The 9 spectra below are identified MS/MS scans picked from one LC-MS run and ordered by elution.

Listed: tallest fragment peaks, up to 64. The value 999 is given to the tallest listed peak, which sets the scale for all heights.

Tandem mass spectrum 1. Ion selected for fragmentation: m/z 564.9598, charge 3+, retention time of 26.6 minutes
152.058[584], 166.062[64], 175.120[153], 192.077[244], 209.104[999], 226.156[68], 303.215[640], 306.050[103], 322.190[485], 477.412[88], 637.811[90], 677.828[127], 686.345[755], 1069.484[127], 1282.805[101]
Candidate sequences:
* AHLPPKTGNETEDKR	0.90
Mods: none; Calculated mass: 1691.8591 Da; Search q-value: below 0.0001; Protein: Uncharacterized protein (SPOA0123, Q5LLA3); Species: Ruegeria pomeroyi; Order taken from the database: A1-H2, P4-D13
Fragment ions: b(2) 209.10 | y(12)^2+ 686.35 | y(2) 303.22 | b(3) 322.19 | y(1) 175.12 | y(12)-NH3^2+ 677.83 | internal-PK 226.16

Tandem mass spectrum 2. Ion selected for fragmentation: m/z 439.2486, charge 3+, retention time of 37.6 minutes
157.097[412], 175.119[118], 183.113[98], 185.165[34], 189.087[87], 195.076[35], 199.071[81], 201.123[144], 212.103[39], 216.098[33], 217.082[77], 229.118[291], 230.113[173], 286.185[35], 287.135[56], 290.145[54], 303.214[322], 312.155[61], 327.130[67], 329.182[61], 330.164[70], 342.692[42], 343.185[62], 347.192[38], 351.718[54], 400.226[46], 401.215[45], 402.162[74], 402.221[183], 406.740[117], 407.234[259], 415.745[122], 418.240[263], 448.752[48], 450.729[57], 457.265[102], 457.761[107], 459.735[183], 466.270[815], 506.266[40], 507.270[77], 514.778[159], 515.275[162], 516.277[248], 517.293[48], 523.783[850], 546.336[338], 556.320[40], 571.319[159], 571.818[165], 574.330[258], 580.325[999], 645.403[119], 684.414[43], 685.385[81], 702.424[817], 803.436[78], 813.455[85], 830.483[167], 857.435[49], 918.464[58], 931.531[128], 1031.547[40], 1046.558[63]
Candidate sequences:
* GVLDTQGVKDRK	0.99
Mods: none; Calculated mass: 1314.7256 Da; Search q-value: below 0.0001; Protein: Small ribosomal subunit protein uS12 (rpsL, Q5LMR2); Species: Ruegeria pomeroyi; Order taken from the database: G1-V2, R11-K12
Fragment ions: y(10)^2+ 580.33 | y(9)^2+ 523.78 | y(6) 702.42 | y(8)^2+ 466.27 | b(2) 157.10 | y(4) 546.34 | y(2) 303.21 | internal-LD 229.12 | y(3) 418.24 | y(7)-NH3^2+ 407.23 | internal-TQ 230.11 | y(7) 830.48 | y(10)-H2O^2+ iso1 571.82 | y(9)-H2O^2+ iso1 515.28 | y(9)-H2O^2+ 514.78 | y(10)-H2O^2+ 571.32 | internal-LD-CO 201.12 | y(8) 931.53 | y(7)^2+ 415.75 | y(5) 645.40 | y(7)-H2O^2+ 406.74 | y(8)-H2O^2+ 457.27 | internal-DT-CO 189.09 | y(7)-NH3 813.46 | internal-DT-H2O 199.07 | b(10)^2+ 507.27 | internal-DT 217.08 | internal-DTQG 402.16 | internal-LDT 330.16 | y(9) 1046.56 | internal-LDT-H2O 312.16 | internal-TQG 287.14 | y(6)^2+ 351.72 | y(3)-H2O 400.23 | y(3)-NH3 401.22 | y(6)-H2O 684.41 | internal-TQ-H2O 212.10 | y(2)-NH3 286.19

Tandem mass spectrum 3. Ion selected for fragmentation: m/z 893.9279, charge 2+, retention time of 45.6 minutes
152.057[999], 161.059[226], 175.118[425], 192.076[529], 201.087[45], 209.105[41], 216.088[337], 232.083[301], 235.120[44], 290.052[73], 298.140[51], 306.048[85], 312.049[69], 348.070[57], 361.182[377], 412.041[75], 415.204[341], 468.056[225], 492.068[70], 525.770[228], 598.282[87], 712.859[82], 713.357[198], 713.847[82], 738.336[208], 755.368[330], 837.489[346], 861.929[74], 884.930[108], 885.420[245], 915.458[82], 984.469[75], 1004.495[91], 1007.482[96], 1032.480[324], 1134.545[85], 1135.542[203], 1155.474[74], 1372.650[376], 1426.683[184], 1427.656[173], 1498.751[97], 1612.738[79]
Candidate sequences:
* SGNRPGFSSAAPPAEGER	0.90
Mods: none; Calculated mass: 1785.8394 Da; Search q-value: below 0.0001; Protein: D-aminoacyl-tRNA deacylase (dtd, Q5LP58); Species: Ruegeria pomeroyi; Order taken from the database: S1-R4, P5-S8, S9-A11, P12-E15, G16-E17
Fragment ions: y(1) 175.12 | y(3) 361.18 | y(14) 1372.65 | b(4) 415.20 | y(7) 755.37 | b(11) 1032.48 | precursor-NH3^2+ 885.42 | y(7)-NH3 738.34 | b(15) 1426.68 | precursor-H2O^2+ 884.93 | a(11) 1004.50 | b(15)^2+ 713.85 | b(17) 1612.74 | y(10) 984.47 | internal-PAE 298.14

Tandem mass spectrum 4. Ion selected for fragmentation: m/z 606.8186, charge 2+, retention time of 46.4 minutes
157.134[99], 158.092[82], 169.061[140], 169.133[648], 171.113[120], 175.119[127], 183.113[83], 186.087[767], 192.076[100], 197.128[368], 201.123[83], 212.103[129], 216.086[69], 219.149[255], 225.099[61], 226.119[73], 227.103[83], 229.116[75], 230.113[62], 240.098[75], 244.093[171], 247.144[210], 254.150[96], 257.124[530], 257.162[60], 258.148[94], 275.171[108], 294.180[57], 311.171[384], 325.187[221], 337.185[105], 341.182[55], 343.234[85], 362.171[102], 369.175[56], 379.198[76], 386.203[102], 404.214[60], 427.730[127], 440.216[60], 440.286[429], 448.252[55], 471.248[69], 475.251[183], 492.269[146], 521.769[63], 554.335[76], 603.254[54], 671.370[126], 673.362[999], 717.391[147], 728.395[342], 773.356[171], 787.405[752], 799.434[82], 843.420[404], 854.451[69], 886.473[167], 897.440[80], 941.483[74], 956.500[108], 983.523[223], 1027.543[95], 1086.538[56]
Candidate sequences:
* GLTSHYNPPVK	0.90
Mods: none; Calculated mass: 1211.6299 Da; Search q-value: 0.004; Protein: Acetolactate synthase (ilvB, Q3V7J4); Species: Ruegeria pomeroyi; Order taken from the database: G1-L2, P9-K11
Fragment ions: y(4) 440.29 | b(7) 773.36 | y(6) 717.39 | y(7)^2+ 427.73 | b(2) 171.11 | b(3)-H2O 254.15 | y(3) 343.23 | y(5) 554.34 | y(8) 941.48 | y(7) 854.45 | y(8)^2+ 471.25 | y(9)^2+ 521.77 | b(4)-H2O 341.18
Probable co-eluting peptide: ANALDGPVAEQK, 2+, precursor 606.81. Ions: b(2) 186.09 | b(3) 257.12 | y(2) 275.17 | y(3) 404.21 | y(4) 475.25 | y(6) 671.37 | y(7) 728.40 | y(8) 843.42 | y(9) 956.50 | y(10) 1027.54

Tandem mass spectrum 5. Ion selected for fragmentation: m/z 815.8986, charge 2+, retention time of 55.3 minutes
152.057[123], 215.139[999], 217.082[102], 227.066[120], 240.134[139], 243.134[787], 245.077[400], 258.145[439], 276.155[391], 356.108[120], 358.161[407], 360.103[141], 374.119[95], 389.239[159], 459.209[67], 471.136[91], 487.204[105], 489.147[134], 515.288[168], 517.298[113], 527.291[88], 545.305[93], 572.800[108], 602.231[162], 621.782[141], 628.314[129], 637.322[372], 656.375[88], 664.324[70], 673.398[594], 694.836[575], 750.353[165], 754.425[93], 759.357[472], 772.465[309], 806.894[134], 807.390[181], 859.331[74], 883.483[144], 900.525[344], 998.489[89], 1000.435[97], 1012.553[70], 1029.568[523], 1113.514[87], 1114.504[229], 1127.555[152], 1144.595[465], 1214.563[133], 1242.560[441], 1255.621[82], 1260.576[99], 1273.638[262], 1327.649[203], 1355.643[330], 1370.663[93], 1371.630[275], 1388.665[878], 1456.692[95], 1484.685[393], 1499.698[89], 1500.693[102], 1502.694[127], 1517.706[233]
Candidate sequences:
* IEDEDEQVRQLEK	0.99
Mods: none; Calculated mass: 1629.7846 Da; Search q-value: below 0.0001; Protein: Carbonic anhydrase (SPO3715, Q5LM49); Species: Ruegeria pomeroyi; Order taken from the database: none
Fragment ions: a(2) 215.14 | y(11) 1388.67 | b(2) 243.13 | y(5) 673.40 | y(11)^2+ 694.84 | y(8) 1029.57 | y(12)^2+ 759.36 | y(9) 1144.60 | b(10) 1242.56 | y(2)-H2O 258.15 | b(3) 358.16 | internal-ED 245.08 | b(12) 1484.69 | y(2) 276.16 | y(10)^2+ 637.32 | y(7) 900.53 | b(11) 1355.64 | y(6) 772.47 | y(11)-NH3 1371.63 | y(10) 1273.64 | y(12) 1517.71 | b(9) 1114.50 | a(11) 1327.65 | precursor-NH3^2+ 807.39 | y(8)^2+ 515.29 | y(12)-H2O^2+ 750.35 | b(5) 602.23 | y(3) 389.24 | internal-DED 360.10 | b(10)^2+ 621.78 | precursor-H2O^2+ 806.89 | internal-EDED 489.15 | a(10) 1214.56 | y(10)-H2O^2+ 628.31 | internal-ED-H2O 227.07 | internal-EDE-H2O 356.11 | y(4) 517.30 | y(9)^2+ 572.80 | b(4) 487.20 | internal-ED-CO 217.08 | y(12)-NH3 1500.69 | internal-EDE 374.12 | a(12) 1456.69 | y(11)-H2O 1370.66 | y(12)-H2O 1499.70 | internal-RQLE 527.29 | y(5)-NH3 656.38 | y(10)-H2O 1255.62 | b(7) 859.33 | a(4) 459.21

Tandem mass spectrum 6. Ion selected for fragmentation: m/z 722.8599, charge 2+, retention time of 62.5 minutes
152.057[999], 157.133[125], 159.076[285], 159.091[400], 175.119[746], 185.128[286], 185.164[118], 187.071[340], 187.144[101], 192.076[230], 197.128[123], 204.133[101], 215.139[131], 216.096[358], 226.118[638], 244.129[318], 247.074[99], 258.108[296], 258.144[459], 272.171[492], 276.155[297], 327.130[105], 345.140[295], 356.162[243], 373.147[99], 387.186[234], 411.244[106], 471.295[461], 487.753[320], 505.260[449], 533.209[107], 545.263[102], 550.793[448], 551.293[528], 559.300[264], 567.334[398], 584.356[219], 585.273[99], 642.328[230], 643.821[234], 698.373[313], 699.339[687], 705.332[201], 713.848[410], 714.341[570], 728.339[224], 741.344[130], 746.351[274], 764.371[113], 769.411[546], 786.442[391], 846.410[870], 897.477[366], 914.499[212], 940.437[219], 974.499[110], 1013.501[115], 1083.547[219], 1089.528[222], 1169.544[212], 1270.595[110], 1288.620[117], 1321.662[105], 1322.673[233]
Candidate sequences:
* SAGEWQAMGVRPR	0.99
Mods: none; Calculated mass: 1443.7041 Da; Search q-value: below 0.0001; Protein: Lytic murein transglycosylase (SPO3226, Q5LNH9); Species: Ruegeria pomeroyi; Order taken from the database: S1-A2, A7-M8, G9-R11
Fragment ions: y(1) 175.12 | precursor-NH3^2+ 714.34 | y(7)-NH3 769.41 | y(9)^2+ iso1 551.29 | y(2) 272.17 | y(9)^2+ 550.79 | precursor-H2O^2+ 713.85 | W immonium 159.09 | y(5)-NH3 567.33 | y(7) 786.44 | y(8)-NH3 897.48 | b(3) 216.10 | y(6)-NH3 698.37 | internal-AGE 258.11 | b(4) 345.14 | b(2) 159.08 | y(11)^2+ 643.82 | y(9)-NH3 1083.55 | y(5) 584.36 | y(8) 914.50 | b(12) 1270.60 | y(3)-NH3 411.24 | b(4)-H2O 327.13 | internal-GEW 373.15

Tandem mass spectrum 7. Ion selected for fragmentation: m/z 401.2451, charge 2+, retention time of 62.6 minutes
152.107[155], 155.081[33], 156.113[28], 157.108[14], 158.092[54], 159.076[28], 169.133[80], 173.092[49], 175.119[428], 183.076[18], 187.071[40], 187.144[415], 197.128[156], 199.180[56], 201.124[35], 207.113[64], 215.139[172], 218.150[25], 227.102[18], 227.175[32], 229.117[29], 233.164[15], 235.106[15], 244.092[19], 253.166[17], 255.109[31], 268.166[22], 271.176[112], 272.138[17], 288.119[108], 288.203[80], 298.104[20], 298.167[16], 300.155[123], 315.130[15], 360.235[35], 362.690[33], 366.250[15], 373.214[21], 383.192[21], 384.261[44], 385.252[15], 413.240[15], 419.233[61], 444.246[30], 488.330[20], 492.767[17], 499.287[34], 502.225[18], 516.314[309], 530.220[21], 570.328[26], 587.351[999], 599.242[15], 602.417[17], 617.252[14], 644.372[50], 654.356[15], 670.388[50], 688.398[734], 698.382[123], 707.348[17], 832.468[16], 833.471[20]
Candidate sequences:
* LTADLIR	0.85
Mods: none; Calculated mass: 800.4756 Da; Order taken from the database: D4-L5
Fragment ions: y(5) 587.35 | y(6) 688.40 | y(1) 175.12 | a(2) 187.14 | y(4) 516.31 | b(2) 215.14 | b(2)-H2O 197.13 | internal-ADL 300.16 | y(2)-NH3 271.18 | internal-TAD 288.12 | y(2) 288.20 | internal-LI-CO 199.18 | y(1)-NH3 158.09 | y(6)-H2O 670.39 | internal-TA 173.09 | y(3)-NH3 384.26 | internal-AD 187.07 | internal-DL-CO 201.12 | y(4)-NH3 499.29 | internal-TA-H2O 155.08 | internal-LI 227.18 | internal-DL 229.12 | internal-AD-CO 159.08 | y(5)-NH3 570.33 | b(3)-H2O 268.17 | b(4)-H2O 383.19 | internal-ADLI 413.24 | y(1)-H2O 157.11

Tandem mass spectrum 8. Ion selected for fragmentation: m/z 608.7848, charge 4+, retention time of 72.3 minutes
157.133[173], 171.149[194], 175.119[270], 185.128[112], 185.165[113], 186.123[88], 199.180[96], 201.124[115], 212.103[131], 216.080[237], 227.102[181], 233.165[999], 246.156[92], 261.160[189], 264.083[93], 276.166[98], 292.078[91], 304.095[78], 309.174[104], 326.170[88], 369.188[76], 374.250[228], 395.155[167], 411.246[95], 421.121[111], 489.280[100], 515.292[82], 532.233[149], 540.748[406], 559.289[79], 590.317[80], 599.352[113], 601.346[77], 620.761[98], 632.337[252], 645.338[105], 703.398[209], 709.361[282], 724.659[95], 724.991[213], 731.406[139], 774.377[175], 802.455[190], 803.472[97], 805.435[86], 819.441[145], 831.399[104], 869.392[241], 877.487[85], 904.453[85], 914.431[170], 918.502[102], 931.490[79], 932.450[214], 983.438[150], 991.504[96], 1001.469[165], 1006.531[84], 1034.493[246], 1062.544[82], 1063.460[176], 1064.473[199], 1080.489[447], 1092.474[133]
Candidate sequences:
* FLPDRYIEGTC(cam)PNC(cam)GYDKAR	0.99
Mods: carbamidomethylation on C11 and carbamidomethylation on C14; Calculated mass: 2431.1049 Da; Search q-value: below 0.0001; Protein: Methionine--tRNA ligase (metG, Q5LTL1); Species: Ruegeria pomeroyi; Order taken from the database: F1-L2, P3-T10, G15-Y16
Fragment ions: a(2) 233.17 | y(9) 1080.49 | y(9)^2+ 540.75 | y(6) 709.36 | y(1) 175.12 | y(7) 869.39 | y(3) 374.25 | y(18)^3+ iso1 724.99 | y(9)-NH3 iso1 1064.47 | b(2) 261.16 | y(9)-NH3 1063.46 | internal-PDRYIE 774.38 | y(8) 983.44 | y(9)-NH3^2+ 532.23 | internal-PDRYI 645.34 | y(4) 489.28 | y(10)^2+ 620.76 | y(18)^3+ 724.66 | y(2) 246.16 | internal-LPD 326.17 | internal-PDR 369.19

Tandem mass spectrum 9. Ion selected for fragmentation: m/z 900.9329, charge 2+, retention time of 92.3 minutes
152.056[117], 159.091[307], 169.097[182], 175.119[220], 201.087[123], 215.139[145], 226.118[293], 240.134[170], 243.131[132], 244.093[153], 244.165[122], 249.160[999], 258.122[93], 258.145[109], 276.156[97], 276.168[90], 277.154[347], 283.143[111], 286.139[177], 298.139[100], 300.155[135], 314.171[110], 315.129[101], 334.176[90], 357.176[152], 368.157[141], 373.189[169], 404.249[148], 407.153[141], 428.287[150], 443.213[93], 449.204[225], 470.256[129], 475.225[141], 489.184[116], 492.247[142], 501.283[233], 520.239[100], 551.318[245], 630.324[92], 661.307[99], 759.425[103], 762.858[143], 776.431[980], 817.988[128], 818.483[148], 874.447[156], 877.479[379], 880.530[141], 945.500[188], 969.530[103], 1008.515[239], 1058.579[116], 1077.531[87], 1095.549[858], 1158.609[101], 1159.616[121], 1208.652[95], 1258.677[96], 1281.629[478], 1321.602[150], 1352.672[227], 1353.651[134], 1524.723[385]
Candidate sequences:
* YLGDAWSMTPQFKEK	0.99
Mods: none; Calculated mass: 1799.8553 Da; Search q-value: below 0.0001; Protein: Glutamate dehydrogenase (SPO1743, Q5LSM4); Species: Ruegeria pomeroyi; Order taken from the database: Y1-L2, P10-Q11, E14-K15
Fragment ions: a(2) 249.16 | y(6) 776.43 | y(9) 1095.55 | y(10) 1281.63 | y(13) 1524.72 | y(7) 877.48 | b(2) 277.15 | W immonium 159.09 | internal-PQ 226.12 | y(4) 551.32 | y(8) 1008.52 | internal-PQFK 501.28 | y(11) 1352.67 | b(4) 449.20 | internal-LGD 286.14 | internal-PQF 373.19 | internal-GDA 244.09 | internal-LGDA 357.18 | y(3) 404.25 | y(13)^2+ 762.86 | a(5) 492.25 | y(2)-H2O 258.15 | b(5) 520.24 | y(2) 276.16 | internal-AW 258.12 | internal-PQFKE 630.32 | internal-FK 276.17 | b(3) 334.18 | y(9)-H2O 1077.53

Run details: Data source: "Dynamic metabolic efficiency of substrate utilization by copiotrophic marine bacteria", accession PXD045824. Organisms in this study: Alteromonas macleodii and Ruegeria pomeroyi DSS-3. Sample conditions: strain: DSS-3; material: cells; medium: glucose + acetate. Protein digestion was performed with trypsin. Instrument used: Orbitrap Fusion.